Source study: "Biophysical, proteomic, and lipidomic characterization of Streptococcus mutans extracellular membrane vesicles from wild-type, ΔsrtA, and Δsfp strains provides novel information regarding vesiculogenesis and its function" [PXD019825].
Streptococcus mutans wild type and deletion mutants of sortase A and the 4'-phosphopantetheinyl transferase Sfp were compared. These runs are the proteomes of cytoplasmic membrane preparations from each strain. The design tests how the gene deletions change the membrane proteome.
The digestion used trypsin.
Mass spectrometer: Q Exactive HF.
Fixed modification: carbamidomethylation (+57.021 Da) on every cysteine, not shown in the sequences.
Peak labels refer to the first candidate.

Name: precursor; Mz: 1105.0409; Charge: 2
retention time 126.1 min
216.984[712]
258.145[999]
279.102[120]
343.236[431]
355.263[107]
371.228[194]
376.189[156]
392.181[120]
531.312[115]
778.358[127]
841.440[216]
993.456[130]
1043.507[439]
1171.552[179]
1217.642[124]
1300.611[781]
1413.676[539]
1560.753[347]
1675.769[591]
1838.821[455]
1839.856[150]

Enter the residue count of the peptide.
19 residues in total.

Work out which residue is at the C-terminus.
The residue is lysine (K).

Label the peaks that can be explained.
258.145 b3; 343.236 y3; 371.228 b4; 376.189 int(DFI); 392.181 int(LYD); 531.312 y5; 841.440 y7; 1043.507 y9; 1171.552 y10; 1300.611 y11; 1413.676 y12; 1560.753 y13; 1675.769 y14; 1838.821 y15

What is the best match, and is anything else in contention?
SGLLYDFIEQSDFYTSPVK
Estimated probability: 99%

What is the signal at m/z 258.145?
Ion: b3. m/z: 258.145. Corresponds to the first 3 residues (SGL), charge 1+.

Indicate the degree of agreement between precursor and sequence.
The calculated value is m/z 1105.0386, and the resulting error is +2.1 ppm.

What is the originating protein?
Phosphoserine aminotransferase (serC, Q8DSV3), residues 273 to 291.